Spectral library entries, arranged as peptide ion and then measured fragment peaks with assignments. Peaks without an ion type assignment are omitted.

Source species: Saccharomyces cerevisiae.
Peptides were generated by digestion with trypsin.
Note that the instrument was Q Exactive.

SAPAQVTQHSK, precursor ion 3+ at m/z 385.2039
84.045	32	Imm-Q-NH3
84.081	49	Imm-K-NH3
101.071	39	Imm-Q
110.071	41	Imm-H
129.102	55	y1-H2O
130.086	8	y1-NH3
131.082	100	a2
147.113	22	y1
159.076	25	b2
234.145	5	y2
240.134	4	int. APA
297.155	22	int. PAQ
371.203	9	y3
405.711	7	y7-NH3++
600.309	22	y5
810.409	7	y7-NH3
827.437	6	y7
Confidence: 99%

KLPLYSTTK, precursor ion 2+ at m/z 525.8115
74.060	5	Imm-T
84.081	43	Imm-K-NH3
86.097	38	Imm-L/I
101.107	5	a1
129.102	100	y1-H2O
130.086	10	y1-NH3
136.075	15	Imm-Y
147.112	28	y1
214.192	1	a2
224.175	5	b2-H2O
242.185	7	b2
374.202	3	int. PLY
405.222	13	y7++
436.236	6	y4
599.299	13	y5
712.382	6	y6
809.435	45	y7
922.520	3	y8
Confidence: 99%

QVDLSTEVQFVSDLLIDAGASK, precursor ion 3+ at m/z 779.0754
173.127	5	int. LS-CO
183.112	10	int. LS-H2O
200.139	21	a2
201.123	17	int. LS
216.097	7	int. GAS
219.148	17	int. FV-CO
228.135	36	b2
229.117	5	int. DL
234.144	33	y2
244.089	5	int. DAG
247.143	8	int. FV
276.132	6	int. QF
305.180	20	y3
316.149	11	int. DLS
343.161	6	b3
362.201	29	y4
429.236	7	int. SDLL
433.239	59	y5
439.219	6	b4-NH3
449.200	6	int. FVSD
456.244	9	b4
504.243	5	int. EVQF
526.252	7	b5-NH3
543.275	8	b5
548.265	76	y6
661.348	87	y7
755.356	26	b7-H2O
756.335	31	b7-NH3
773.362	68	b7
854.425	7	b8-H2O
872.434	26	b8
887.517	29	y9
982.477	19	b9-H2O
1000.490	33	b9
1002.534	34	y10
1071.565	8	y11-H2O
1089.575	100	y11
1130.541	17	b10-NH3
1147.550	24	b10
1188.636	37	y12
1335.707	27	y13
Confidence: 99%